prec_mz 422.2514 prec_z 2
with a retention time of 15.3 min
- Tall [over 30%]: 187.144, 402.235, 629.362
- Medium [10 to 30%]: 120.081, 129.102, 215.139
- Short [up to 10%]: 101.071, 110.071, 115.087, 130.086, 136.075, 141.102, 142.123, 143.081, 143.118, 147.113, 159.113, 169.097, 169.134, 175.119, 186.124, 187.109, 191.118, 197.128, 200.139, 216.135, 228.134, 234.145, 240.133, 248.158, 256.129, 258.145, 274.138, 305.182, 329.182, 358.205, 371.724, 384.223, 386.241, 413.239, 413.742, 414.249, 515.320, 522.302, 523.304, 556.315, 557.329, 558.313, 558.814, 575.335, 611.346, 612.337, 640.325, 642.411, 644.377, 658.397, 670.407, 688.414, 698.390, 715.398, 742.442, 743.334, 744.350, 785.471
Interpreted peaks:
147.113: y1+
234.145: y2+
305.182: y3+
402.235: y4+
515.320: y5+
629.362: y6+
742.442: y7+
371.724: y7++
215.139: b2+
329.182: b3+
129.102: y1-H2O+
130.086: y1-NH3+
216.135: y2-H2O+
384.223: y4-H2O+
611.346: y6-H2O+
612.337: y6-NH3+
197.128: b2-H2O+
187.144: a2+
141.102: internal PA-CO
169.097: internal PA
200.139: internal IN-CO
228.134: internal IN
256.129: internal PAS
Suggested sequence: TINIPASK (confidence 0.99)
Formula: C37H66N10O12; Error: +2.5 ppm; Intensity explained: 71%; Bonds covered: 7 of 7; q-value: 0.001; Protein: Histone family protein DNA-binding protein (Amuc_1896, B2UNJ4); Organism: Akkermansia muciniphila; Observed mass: 842.488 Da; Termini: one end was not made by the enzyme; Residues the ladder does not order: none

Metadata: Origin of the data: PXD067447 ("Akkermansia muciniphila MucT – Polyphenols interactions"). The sample comes from Akkermansia muciniphila ATCC BAA-835. Sample details: strain: MucT (ATCC BAA-835); material: cells; medium: basal medium; treatment: vehicle control; time: 12 h. For digestion, trypsin was used. Measured on Orbitrap Exploris 480 (HCD).